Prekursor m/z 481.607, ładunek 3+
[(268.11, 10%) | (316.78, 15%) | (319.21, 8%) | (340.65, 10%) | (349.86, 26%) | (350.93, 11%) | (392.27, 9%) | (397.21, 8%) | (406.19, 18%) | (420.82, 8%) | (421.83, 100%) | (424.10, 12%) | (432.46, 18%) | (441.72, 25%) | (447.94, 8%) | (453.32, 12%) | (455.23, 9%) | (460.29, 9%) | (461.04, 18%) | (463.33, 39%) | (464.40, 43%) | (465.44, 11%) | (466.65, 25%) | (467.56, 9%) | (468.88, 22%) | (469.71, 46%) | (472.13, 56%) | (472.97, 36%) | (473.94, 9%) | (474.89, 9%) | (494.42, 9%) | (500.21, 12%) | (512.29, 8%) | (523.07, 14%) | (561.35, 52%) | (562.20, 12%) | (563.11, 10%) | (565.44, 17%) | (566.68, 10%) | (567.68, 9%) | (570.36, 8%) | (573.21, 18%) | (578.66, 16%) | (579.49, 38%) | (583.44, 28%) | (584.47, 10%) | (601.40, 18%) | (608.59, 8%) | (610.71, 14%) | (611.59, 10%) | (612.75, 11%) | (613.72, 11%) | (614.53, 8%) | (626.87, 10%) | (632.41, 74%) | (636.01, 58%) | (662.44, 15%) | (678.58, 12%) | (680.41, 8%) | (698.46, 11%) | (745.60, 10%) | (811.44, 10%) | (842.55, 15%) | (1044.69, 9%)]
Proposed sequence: ATIITTPLAELDGK
Confidence: confident
Elemental formula: C64H111N15O22 | Calculated mass: 1441.8028 Da | Bond coverage: 10 of 13 | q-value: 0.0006 | Source protein: Cobalamin synthesis protein cobW C-terminal domain-containing protein (SAMN02745229_00430, A0A1M5SXG7) | Protein positions: 177-190 | Precursor neutral mass: 1441.799 Da | Residues whose order the peaks leave open: A1-T2, D12-K14
Peak labels: y8 2+ at 421.83, y6 at 632.41, y12 2+ at 636.01, y9 2+ at 472.13, y5 at 561.35, y9-H2O 2+ at 463.33, y11 2+ at 579.49, b6-H2O at 583.44, b7 2+ at 349.86, y4 at 432.46, b6 at 601.40, y6 2+ at 316.78, y8 at 842.55, y10 2+ at 523.07, y5 isotope at 562.20, b7 at 698.46, b6-H2O isotope at 584.47, y7 at 745.60, y10 at 1044.69, y3 at 319.21, y11-H2O 2+ at 570.36, b8-H2O 2+ at 397.21

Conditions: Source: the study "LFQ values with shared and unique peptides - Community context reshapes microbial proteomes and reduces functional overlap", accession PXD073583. Synthetic consortia of gut-derived bacteria were grown as single cultures, pairwise cultures and four-member communities in YCFA medium with wheat straw fiber or fructose as the carbon source. Proteomes of cell pellets and supernatants were profiled to test how community partners, versus carbon source, shape each species' protein abundance and functional overlap. Sample details: medium: YCFA medium. The enzyme used for digestion was trypsin. Spectra were acquired by CID fragmentation. Fragment m/z values are accurate only to about 0.5.